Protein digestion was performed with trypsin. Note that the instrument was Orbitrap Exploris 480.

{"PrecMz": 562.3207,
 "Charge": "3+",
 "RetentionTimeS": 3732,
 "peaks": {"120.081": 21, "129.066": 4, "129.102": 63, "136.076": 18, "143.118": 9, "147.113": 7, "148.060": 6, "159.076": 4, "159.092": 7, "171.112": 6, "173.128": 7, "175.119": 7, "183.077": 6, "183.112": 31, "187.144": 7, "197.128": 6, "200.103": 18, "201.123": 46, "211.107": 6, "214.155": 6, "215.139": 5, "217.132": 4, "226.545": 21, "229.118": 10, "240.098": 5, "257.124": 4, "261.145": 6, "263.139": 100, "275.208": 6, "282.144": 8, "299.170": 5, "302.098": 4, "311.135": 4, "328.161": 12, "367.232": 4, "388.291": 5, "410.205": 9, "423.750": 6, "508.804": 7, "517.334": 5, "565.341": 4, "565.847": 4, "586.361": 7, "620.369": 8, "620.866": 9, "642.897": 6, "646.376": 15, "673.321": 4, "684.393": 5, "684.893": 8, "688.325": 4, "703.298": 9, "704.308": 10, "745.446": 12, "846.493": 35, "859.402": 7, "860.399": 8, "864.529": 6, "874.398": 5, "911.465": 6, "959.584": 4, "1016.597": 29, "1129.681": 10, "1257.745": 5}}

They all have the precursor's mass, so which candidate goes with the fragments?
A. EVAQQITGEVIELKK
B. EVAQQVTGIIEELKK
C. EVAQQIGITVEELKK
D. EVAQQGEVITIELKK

C

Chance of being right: 99%
What each peak is:
y1-H2O 129.102
y1 147.113
a2 201.123
b2-H2O 211.107
b2 229.118
y2 275.208
b3-H2O 282.144
int. VAQ 299.170
int. AQQ 328.161
y3 388.291
b4-H2O 410.205
y7++ 423.750
y9++ 508.804
y4 517.334
y10++ 565.341
y10++ 13C 565.847
y11-H2O++ 620.369
y11-NH3++ 620.866
y5 646.376
y12-H2O++ 684.393
y12-NH3++ 684.893
y6 745.446
y7 846.493
y8 959.584
y9 1016.597
y10 1129.681
y11 1257.745